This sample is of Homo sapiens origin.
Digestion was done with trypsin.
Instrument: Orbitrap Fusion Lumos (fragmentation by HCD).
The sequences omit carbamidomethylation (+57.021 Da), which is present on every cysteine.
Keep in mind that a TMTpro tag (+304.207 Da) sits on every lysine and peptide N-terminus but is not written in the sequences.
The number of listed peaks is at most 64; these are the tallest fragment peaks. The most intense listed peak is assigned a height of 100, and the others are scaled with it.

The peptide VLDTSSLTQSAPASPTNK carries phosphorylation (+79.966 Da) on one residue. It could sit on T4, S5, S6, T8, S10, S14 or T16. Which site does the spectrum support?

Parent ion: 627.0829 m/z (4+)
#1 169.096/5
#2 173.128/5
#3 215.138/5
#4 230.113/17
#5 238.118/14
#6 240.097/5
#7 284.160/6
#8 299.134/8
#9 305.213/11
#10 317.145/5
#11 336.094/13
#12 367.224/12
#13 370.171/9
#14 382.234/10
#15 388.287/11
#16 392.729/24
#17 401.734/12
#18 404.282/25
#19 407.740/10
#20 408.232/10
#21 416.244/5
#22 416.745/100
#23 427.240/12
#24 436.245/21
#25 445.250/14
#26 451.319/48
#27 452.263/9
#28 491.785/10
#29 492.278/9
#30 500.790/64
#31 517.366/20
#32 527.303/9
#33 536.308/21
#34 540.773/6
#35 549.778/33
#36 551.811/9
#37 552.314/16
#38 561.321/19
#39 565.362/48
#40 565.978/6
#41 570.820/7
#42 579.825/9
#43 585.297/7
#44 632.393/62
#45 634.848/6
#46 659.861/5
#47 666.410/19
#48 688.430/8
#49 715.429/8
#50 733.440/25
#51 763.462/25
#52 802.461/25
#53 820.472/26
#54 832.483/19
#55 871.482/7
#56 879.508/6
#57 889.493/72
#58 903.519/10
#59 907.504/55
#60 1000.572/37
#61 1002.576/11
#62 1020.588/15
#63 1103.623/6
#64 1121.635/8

y4^2+ at 382.234, y3 at 666.410 and y4 at 763.462 can be matched with the modification on S14, but not with it on T16. Evidence: y7^2+ at 549.778 and y8^2+ at 585.297. Fits S14. Does not fit S10. Placement on S14 fits y7^2+ at 549.778, y8^2+ at 585.297 and b8 at 1121.635; placement on T8 does not. Modification site S14, peptide VLDTSSLTQSAPAS[Phospho]PTNK.

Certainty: 0.99
Fragment ions: y5-98^2+ at 416.75, b6-18 at 889.49, y7-98^2+ at 500.79, b3 at 632.39, b6 at 907.50, y2 at 565.36, y1 at 451.32, y7-98 at 1000.57, y7^2+ at 549.78, b5 at 820.47, b1 at 404.28, b4 at 733.44, b5-18 at 802.46, y4 at 763.46, y8-98^2+ at 536.31, b2 at 517.37, y3 at 666.41, y5-98 at 832.48, int(TQ) at 230.11, b7 at 1020.59, int(PAS[Phospho]) at 336.09, tag ion at 305.21, b7-18 at 1002.58, y6-98 at 903.52, y4^2+ at 382.23, y6-98^2+ at 452.26, y9-98^2+ at 579.83, b8 at 1121.64, int(TQS-18) at 299.13, b4-18 at 715.43, y8^2+ at 585.30, a6 at 879.51, b8-18 at 1103.62, y7-18^2+ at 540.77, int(TQS) at 317.15, int(AP) at 169.10, int(LT) at 215.14